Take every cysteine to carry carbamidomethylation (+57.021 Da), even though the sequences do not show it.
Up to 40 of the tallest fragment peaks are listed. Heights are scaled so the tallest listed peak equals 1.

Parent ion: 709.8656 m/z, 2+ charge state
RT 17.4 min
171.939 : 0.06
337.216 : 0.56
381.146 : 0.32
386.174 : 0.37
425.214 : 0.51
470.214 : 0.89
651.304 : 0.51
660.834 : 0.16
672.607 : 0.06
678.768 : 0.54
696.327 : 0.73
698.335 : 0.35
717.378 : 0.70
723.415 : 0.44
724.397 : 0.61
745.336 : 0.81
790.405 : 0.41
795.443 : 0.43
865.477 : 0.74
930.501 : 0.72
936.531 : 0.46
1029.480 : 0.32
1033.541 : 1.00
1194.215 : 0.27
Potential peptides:
#1 GQEAPAAAPPVADPK, 90%
PTMs: none
Elemental formula: C62H99N17O21
Calculated mass: 1417.7201 Da
Matched intensity: 11%
Bonds covered: 3 of 14
Measured neutral mass: 1417.717 Da
Order not shown by the fragments: G1-A4, P9-K15
Interpreted peaks:
- b4, 386.174
- y7, 723.415
- y10, 936.531

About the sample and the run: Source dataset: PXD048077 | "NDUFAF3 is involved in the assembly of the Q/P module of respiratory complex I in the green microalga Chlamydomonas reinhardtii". Sample from Chlamydomonas reinhardtii. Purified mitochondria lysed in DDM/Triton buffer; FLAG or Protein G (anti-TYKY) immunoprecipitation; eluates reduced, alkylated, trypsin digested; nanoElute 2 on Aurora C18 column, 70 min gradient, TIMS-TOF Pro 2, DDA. Digestion was done with trypsin. The mass spectrometer used for acquisition was Q Exactive.